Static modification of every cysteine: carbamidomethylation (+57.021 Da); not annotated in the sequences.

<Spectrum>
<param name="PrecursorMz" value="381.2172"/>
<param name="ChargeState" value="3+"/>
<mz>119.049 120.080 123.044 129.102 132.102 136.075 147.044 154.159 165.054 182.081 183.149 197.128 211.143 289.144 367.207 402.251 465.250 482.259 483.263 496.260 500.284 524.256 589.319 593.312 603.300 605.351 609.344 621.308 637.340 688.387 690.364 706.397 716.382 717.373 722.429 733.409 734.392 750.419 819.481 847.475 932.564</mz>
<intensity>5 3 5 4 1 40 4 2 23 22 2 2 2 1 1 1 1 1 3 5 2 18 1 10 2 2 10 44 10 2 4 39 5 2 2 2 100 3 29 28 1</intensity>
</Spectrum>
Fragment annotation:
y1 +Y: 182.081
b2 +PL: 211.143
b5 +HSW: 621.308
b6 +L: 734.392
b7 +I: 847.475
b5-H2O: 603.300
b6-H2O: 716.382
a2: 183.149
a5: 593.312
a6: 706.397
a7: 819.481
internal SWLI: 500.284
internal LHSW: 524.256
Y immonium: 136.075
Best match: PLHSWLILY
Probability correct: 0.98
PTMs: none | Molecular formula: C58H84N12O12 | Mass error: -3.0 ppm | Bond coverage: 5 of 8 | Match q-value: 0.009 | Residues the ladder does not order: P1-L2, H3-W5

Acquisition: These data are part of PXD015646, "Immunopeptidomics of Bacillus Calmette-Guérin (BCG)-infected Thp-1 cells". Recorded for this sample: organism: Homo sapiens infected with Mycobacterium bovis BCG; strain: THP-1; material: macrophage-like cells (PMA-differentiated); treatment: infection with BCG-GFP; extract: HLA class I-bound peptides (W6/32 immunoprecipitation); fraction: pooled odd HPLC fractions. No enzymatic digestion preceded the measurement of these peptides. Tandem mass spectra were obtained on Orbitrap Fusion Lumos.